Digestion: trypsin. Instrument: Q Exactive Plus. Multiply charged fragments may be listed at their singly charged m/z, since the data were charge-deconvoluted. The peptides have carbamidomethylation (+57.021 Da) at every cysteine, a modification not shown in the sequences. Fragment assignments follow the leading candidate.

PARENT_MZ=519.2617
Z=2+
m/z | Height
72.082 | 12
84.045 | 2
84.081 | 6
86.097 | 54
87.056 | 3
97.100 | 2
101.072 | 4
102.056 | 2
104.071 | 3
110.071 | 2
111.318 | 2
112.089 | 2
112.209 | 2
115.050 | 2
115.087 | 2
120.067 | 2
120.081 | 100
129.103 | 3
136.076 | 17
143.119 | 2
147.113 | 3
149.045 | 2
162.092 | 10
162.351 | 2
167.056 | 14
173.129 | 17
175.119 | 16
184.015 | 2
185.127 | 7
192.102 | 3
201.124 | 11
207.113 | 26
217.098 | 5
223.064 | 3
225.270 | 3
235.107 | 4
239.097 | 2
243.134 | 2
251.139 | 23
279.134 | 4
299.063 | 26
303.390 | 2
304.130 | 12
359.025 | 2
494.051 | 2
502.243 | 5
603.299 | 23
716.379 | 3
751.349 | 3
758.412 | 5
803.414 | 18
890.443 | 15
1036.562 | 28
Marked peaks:
Imm-E-H2O 84.045
Imm-L/I 86.097
Imm-E 102.056
Imm-F 120.081
internal-SL-CO 173.129
y_1 185.127
internal-SL 201.124
a_2 207.113
b_2-H2O 217.098
b_2 235.107
b_3-H2O 304.130
y_4 502.243
y_5 603.299
y_6 716.379
y_7 803.414
y_8 890.443
Possible sequences: {"FSSLTSTER[Label:13C(6)15N(4)]": 0.99}
Elemental formula: C37[13C]6H70N8[15N]4O17; Mass error: +2.3 ppm; Backbone bonds with an ion: 6 of 8; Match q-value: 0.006; Observed mass: 1036.509 Da